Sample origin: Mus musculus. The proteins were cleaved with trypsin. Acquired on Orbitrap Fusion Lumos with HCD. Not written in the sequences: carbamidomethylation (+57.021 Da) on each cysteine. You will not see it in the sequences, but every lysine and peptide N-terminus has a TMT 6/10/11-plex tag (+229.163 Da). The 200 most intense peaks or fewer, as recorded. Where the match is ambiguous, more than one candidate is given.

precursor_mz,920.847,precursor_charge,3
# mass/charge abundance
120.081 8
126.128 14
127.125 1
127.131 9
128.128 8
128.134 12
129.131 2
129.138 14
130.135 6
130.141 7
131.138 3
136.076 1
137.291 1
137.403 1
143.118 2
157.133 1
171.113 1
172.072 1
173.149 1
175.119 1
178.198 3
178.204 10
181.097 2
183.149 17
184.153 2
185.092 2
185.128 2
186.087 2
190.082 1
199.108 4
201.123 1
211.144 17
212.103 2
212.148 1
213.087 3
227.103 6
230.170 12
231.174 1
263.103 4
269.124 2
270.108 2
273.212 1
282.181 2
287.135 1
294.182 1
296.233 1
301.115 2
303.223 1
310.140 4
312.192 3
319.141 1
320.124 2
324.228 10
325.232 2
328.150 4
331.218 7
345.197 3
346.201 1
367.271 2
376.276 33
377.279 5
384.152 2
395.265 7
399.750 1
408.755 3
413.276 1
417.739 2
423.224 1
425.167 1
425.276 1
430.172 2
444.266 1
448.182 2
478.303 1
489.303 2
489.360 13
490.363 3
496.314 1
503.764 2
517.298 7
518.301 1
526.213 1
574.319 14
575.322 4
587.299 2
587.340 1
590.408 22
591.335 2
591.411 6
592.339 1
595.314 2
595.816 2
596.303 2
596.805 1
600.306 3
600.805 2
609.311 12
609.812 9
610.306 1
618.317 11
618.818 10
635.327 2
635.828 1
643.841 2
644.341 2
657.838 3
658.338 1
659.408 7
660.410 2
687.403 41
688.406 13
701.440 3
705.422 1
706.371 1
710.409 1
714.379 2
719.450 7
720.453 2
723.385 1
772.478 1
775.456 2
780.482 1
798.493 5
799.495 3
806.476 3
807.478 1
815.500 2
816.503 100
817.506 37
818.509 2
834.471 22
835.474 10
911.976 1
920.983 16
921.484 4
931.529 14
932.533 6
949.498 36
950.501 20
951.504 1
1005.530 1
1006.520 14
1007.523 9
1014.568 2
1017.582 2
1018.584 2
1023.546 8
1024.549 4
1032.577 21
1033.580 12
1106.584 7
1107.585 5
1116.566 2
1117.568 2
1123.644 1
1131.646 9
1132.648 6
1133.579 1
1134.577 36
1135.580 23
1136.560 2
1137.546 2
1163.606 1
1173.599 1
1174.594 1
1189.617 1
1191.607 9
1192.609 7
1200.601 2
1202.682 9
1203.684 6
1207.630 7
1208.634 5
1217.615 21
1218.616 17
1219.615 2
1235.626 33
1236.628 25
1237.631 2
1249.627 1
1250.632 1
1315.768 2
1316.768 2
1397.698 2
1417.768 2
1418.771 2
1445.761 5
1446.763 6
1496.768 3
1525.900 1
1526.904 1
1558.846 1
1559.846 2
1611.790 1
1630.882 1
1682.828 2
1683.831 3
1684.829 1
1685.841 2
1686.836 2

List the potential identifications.
TWGLFDGQTPLLAVTDPETIK
Match confidence: 99%
Could also be: none in contention

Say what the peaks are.
120.08 = Imm-F; 126.13 = tag reporter; 127.13 = tag reporter; 127.13 = tag reporter; 128.13 = tag reporter; 128.13 = tag reporter; 129.13 = tag reporter; 129.14 = tag reporter; 130.14 = tag reporter; 130.14 = tag reporter; 131.14 = tag reporter; 143.12 = internal-GL-CO; 157.13 = internal-LA-CO; 171.11 = internal-GL; 181.10 = internal-TP-H2O; 183.15 = internal-PL-CO; 184.15 = internal-PL-CO M+1; 185.09 = internal-DP-CO; 185.13 = internal-LA; 186.09 = internal-GQ; 199.11 = internal-TP; 201.12 = internal-VT; 211.14 = internal-PL; 212.15 = internal-PL M+1; 213.09 = internal-DP; 227.10 = internal-PE; 230.17 = whole tag; 231.17 = whole tag M+1; 263.10 = internal-FD; 269.12 = internal-GQT-H2O; 287.14 = internal-GQT; 294.18 = internal-TPL-H2O; 301.12 = internal-DGQ; 303.22 = a1+; 310.14 = internal-PET-H2O; 312.19 = internal-TPL; 320.12 = internal-FDG; 324.23 = internal-PLL; 325.23 = internal-PLL M+1; 328.15 = internal-PET; 331.22 = b1+; 376.28 = y1+; 377.28 = y1+ M+1; 395.27 = internal-PLLA; 399.75 = y5-H2O++; 408.76 = y5++; 425.28 = internal-TPLL; 448.18 = internal-FDGQ; 489.30 = a2+; 489.36 = y2+; 490.36 = y2+ M+1; 517.30 = b2+; 518.30 = b2+ M+1; 574.32 = b3+; 575.32 = b3+ M+1; 590.41 = y3+; 591.41 = y3+ M+1; 659.41 = a4+; 660.41 = a4+ M+1; 687.40 = b4+; 688.41 = b4+ M+1; 701.44 = y4-H2O+; 719.45 = y4+; 720.45 = y4+ M+1; 798.49 = y5-H2O+; 799.50 = y5-H2O+ M+1; 806.48 = a5+; 807.48 = a5+ M+1; 816.50 = y5+; 817.51 = y5+ M+1; 818.51 = y5+ M+2; 834.47 = b5+; 835.47 = b5+ M+1; 931.53 = y6+; 932.53 = y6+ M+1; 949.50 = b6+; 950.50 = b6+ M+1; 951.50 = b6+ M+2; 1006.52 = b7+; 1007.52 = b7+ M+1; 1014.57 = y7-H2O+; 1032.58 = y7+; 1033.58 = y7+ M+1; 1106.58 = a8+; 1107.59 = a8+ M+1; 1116.57 = b8-H2O+; 1117.57 = b8-H2O+ M+1; 1131.65 = y8+; 1132.65 = y8+ M+1; 1134.58 = b8+; 1135.58 = b8+ M+1; 1202.68 = y9+; 1203.68 = y9+ M+1; 1207.63 = a9+; 1208.63 = a9+ M+1; 1217.62 = b9-H2O+; 1218.62 = b9-H2O+ M+1; 1219.62 = b9-H2O+ M+2; 1235.63 = b9+; 1236.63 = b9+ M+1; 1237.63 = b9+ M+2; 1315.77 = y10+; 1316.77 = y10+ M+1; 1417.77 = a11+; 1418.77 = a11+ M+1; 1445.76 = b11+; 1446.76 = b11+ M+1; 1525.90 = y12+; 1526.90 = y12+ M+1; 1558.85 = b12+; 1559.85 = b12+ M+1

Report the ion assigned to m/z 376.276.
Assignment for m/z 376.276: y1+, i.e. the last residue (K), charge 1+.

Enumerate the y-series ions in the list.
y1, y2, y3, y4, y5, y6, y7, y8, y9, y10 and y12.

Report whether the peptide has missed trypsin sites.
None present.